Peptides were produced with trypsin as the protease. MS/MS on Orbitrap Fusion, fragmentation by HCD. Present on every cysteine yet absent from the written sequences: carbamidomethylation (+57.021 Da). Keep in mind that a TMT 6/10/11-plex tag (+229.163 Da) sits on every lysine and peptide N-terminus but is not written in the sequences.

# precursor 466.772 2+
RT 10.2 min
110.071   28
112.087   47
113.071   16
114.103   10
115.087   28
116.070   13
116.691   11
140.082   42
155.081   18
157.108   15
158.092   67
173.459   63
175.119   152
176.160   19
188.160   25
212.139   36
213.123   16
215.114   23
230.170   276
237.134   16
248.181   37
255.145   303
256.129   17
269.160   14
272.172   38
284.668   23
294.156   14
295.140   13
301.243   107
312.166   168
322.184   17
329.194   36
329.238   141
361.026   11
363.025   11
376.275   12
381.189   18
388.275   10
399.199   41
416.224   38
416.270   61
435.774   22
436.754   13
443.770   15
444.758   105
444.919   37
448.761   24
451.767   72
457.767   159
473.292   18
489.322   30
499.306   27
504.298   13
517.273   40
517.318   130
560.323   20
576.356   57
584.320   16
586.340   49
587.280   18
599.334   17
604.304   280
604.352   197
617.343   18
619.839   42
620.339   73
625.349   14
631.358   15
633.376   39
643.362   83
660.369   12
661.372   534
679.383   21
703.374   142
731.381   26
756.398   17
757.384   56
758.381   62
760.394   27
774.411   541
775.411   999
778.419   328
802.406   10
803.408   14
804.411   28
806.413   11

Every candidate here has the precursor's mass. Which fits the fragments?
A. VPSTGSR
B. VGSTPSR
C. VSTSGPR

C (VSTSGPR). Matching the b and y ions to the spectrum gives 3 for A, 4 for B and 11 for C.

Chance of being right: 99%
Fragment ions: 112.09 R-NH3 immonium, 155.08 int GP, 157.11 y1-H2O, 158.09 y1-NH3, 175.12 y1, 230.17 tag ion, 255.15 y2-NH3, 272.17 y2, 301.24 a1, 312.17 y3-NH3, 329.19 y3, 329.24 b1, 388.28 a2, 399.20 y4-NH3, 416.22 y4, 416.27 b2, 457.77 parent-H2O++, 489.32 a3, 499.31 b3-H2O, 517.27 y5, 517.32 b3, 576.36 a4, 586.34 b4-H2O, 587.28 y6-NH3, 604.30 y6, 604.35 b4, 633.38 a5, 643.36 b5-H2O, 661.37 b5